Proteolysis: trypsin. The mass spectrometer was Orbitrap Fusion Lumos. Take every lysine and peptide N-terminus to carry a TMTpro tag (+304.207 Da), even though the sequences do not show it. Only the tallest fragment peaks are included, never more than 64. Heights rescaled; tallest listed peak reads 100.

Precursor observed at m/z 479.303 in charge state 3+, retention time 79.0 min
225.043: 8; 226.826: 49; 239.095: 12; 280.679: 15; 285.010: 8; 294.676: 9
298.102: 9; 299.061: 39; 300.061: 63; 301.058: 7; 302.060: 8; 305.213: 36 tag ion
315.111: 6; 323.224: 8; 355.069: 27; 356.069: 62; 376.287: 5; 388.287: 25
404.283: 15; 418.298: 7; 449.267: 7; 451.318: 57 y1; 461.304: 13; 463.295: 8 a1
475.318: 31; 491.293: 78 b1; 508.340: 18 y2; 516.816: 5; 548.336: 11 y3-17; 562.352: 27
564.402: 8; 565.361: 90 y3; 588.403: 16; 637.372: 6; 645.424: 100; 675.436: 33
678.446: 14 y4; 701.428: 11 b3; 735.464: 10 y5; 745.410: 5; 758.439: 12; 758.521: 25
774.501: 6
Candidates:
1) WPIGLGGK: 99%
Chemical formula: C56[13C]14H112N12[15N]4O15
Bonds covered: 6 of 7
Measured neutral mass: 1434.887 Da